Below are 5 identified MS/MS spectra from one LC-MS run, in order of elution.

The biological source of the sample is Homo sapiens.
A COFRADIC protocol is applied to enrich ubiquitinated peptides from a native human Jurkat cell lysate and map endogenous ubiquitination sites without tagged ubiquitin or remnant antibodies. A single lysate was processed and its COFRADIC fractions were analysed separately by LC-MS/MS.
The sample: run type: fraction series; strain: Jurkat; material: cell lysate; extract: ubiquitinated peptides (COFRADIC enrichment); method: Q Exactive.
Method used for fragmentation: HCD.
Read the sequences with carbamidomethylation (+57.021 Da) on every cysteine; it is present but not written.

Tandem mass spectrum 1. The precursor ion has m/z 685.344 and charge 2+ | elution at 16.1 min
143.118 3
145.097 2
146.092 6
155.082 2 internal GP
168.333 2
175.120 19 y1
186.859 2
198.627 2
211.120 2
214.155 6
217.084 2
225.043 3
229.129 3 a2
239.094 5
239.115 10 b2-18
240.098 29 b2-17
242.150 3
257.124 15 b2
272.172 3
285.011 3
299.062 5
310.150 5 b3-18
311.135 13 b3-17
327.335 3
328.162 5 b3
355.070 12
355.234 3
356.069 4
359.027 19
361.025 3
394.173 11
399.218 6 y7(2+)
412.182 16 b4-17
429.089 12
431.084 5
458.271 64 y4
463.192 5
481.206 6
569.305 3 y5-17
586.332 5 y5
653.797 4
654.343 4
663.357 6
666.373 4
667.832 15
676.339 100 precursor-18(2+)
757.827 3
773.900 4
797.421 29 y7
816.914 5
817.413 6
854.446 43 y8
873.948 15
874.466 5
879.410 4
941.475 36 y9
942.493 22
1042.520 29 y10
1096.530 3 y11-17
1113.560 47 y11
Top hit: QQATSGPNQPSVR
Estimated confidence: 0.99
Other contenders: -

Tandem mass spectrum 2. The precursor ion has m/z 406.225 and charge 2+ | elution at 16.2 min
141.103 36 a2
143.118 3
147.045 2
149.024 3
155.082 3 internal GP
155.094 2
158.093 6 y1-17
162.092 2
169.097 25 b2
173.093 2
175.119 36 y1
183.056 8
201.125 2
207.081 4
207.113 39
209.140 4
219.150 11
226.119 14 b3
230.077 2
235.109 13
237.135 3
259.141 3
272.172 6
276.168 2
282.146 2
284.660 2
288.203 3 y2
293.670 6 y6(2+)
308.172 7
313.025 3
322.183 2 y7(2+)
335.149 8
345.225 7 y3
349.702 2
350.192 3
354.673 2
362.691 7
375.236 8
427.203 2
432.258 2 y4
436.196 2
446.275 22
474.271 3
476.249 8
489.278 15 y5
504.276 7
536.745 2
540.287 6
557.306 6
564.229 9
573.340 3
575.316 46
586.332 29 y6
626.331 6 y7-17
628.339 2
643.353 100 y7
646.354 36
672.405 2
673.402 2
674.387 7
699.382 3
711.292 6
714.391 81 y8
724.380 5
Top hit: PAGPGSGIR
Estimated confidence: 0.99
Other contenders: -

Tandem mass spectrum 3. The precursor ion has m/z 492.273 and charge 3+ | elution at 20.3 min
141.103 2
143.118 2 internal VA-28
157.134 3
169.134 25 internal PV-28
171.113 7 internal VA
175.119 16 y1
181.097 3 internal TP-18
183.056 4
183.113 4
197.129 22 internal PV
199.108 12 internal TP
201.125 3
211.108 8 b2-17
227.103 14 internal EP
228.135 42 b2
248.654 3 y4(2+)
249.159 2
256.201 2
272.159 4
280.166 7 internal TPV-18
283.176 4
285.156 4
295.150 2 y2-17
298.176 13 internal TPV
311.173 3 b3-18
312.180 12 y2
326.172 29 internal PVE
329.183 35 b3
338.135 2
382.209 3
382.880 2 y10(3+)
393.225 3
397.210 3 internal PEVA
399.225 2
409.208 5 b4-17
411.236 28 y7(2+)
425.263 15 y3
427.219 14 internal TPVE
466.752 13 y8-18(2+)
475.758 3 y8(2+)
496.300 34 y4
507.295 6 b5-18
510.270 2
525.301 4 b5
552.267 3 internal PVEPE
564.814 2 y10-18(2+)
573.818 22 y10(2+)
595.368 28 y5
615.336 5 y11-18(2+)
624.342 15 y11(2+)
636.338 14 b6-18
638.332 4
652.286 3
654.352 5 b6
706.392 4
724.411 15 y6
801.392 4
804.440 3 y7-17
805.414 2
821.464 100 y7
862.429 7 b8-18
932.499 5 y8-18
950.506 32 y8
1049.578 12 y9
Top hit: [+42.0106]-GKTPVEPEVAIHR
Estimated confidence: 0.99
Other contenders: -

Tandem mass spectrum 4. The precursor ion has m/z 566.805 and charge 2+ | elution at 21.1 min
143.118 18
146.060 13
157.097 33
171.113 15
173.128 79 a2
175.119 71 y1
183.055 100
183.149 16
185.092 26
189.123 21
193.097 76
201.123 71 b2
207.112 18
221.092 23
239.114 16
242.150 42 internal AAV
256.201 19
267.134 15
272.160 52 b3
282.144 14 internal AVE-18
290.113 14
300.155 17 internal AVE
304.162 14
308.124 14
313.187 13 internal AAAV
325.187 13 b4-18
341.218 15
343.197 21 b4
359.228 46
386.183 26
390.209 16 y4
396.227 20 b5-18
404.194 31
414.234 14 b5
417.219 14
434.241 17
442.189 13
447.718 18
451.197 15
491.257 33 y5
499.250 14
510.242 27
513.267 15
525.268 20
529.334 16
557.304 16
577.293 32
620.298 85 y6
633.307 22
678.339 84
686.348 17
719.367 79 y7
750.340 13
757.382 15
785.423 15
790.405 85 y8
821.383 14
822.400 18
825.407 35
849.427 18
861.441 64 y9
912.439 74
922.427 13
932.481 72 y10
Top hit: SLAAAVETASGR
Estimated confidence: 0.90
Other contenders: -

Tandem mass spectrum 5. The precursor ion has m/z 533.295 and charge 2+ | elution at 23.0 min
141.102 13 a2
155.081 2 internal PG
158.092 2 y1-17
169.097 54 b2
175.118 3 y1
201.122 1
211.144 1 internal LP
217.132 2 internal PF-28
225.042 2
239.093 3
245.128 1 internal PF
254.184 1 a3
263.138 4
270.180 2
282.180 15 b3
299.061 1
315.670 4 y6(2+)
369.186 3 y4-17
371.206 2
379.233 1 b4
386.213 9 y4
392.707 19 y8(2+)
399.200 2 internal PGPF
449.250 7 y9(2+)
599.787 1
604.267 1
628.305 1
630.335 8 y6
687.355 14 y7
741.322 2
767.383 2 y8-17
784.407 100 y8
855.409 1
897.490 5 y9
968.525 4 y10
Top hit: PALPGPFPGGR
Estimated confidence: 0.99
Other contenders: -